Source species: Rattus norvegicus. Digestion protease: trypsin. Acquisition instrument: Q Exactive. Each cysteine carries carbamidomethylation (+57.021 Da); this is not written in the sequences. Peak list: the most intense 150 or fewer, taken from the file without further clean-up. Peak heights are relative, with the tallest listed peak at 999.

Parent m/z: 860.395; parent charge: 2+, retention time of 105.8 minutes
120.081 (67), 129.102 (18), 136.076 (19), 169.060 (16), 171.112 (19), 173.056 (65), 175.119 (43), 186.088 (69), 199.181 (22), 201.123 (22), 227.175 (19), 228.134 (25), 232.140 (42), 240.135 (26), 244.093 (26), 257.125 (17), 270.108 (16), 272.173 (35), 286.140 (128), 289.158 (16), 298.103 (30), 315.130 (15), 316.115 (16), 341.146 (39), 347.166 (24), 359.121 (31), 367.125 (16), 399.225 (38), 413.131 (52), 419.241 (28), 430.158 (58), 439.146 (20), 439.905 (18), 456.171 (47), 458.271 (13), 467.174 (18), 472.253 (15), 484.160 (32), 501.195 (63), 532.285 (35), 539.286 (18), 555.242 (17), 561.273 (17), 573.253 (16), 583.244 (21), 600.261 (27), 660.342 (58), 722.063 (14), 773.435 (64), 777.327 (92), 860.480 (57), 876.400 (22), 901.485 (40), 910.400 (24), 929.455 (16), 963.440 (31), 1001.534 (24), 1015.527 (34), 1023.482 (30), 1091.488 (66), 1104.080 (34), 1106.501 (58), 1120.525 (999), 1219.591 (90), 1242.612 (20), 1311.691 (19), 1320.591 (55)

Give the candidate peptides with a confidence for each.
1. ANEDAVPLCMAEFPR	99%

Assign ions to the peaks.
imm. F = 120.081 | b2-NH3 = 169.060 | internal AV = 171.112 | y1 = 175.119 | b2 = 186.088 | internal NE = 244.093 | y2 = 272.173 | internal DAV = 286.140 | b3-NH3 = 298.103 | b3 = 315.130 | internal EDA = 316.115 | internal NED = 359.121 | b4-NH3 = 413.131 | y3 = 419.241 | b4 = 430.158 | b5 = 501.195 | internal PLCMA = 573.253 | b6-NH3 = 583.244 | b6 = 600.261 | y7 = 910.400 | y8 = 1023.482 | y9 = 1120.525 | y10 = 1219.591

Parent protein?
Alpha-ketoglutarate-dependent dioxygenase FTO (Fto, Q2A121), residues 163 to 177 (other genes whose proteins hold it: 1).

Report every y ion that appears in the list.
y1, y2, y3, y7, y8, y9 and y10.

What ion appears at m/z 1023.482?
m/z 1023.482, ion y8, the last 8 residues (LCMAEFPR), charge 1+.

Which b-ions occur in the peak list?
b2, b3, b4, b5 and b6.